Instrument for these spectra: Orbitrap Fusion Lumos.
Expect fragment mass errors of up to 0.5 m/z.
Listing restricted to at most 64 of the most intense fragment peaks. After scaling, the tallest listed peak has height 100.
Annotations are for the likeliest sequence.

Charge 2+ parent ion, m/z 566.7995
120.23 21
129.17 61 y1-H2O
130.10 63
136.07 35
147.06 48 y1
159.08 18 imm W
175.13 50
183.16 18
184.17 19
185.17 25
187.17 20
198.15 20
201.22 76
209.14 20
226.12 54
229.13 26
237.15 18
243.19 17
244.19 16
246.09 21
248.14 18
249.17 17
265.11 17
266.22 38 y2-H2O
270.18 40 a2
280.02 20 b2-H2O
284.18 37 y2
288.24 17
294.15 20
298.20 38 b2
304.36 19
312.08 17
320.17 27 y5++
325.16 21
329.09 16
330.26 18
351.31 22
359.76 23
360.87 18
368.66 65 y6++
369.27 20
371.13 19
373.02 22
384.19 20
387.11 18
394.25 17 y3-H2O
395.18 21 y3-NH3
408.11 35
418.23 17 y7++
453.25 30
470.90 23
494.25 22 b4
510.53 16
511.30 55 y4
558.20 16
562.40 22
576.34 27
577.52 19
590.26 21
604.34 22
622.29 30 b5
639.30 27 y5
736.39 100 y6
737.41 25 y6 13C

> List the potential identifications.
[Ammonia-loss]-QWVPQVQHK
Certainty: confident
Next best: nothing close

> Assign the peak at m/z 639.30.
What appears at m/z 639.30 is y5, namely the last 5 residues (QVQHK), charge 1+.

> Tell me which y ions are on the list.
y1, y2, y4, y5, y6 and y7.